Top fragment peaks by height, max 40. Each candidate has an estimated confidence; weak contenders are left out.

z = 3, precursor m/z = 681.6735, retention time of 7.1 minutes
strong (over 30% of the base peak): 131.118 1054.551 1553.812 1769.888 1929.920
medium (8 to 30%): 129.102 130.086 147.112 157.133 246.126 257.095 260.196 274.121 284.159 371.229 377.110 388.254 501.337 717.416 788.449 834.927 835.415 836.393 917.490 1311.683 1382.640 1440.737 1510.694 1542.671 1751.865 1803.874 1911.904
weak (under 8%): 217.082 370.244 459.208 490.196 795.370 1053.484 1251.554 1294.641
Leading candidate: LC(cam)TDLEEKHEASEIQIK
Confidence: very strong, 99%
PTMs: carbamidomethylation on C2
Molecular formula: C86H143N23O32S
Precursor mass error: -0.2 ppm
Peak annotations: y1 147.112, y2 260.196, y3 388.254, y4 501.337, y6 717.416, y7 788.449, y8 917.490, y9 1054.551, y11 1311.683, y12 1440.737, y13 1553.812, y14²⁺ 834.927, y15 1769.888, y16 1929.920, b2 274.121, b4 490.196, b13 1542.671, y1-H2O 129.102, y1-NH3 130.086, y3-H2O 370.244, y3-NH3 371.229, y15-H2O 1751.865, y16-H2O 1911.904, a2 246.126, int TD 217.082, int C(cam)TD 377.110, int TDLE 459.208

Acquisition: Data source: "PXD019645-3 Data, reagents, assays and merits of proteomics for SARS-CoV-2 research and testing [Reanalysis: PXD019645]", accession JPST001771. Conditions of this sample: material: cells. Proteins were proteolysed with trypsin. Acquisition was done on Orbitrap Fusion Lumos.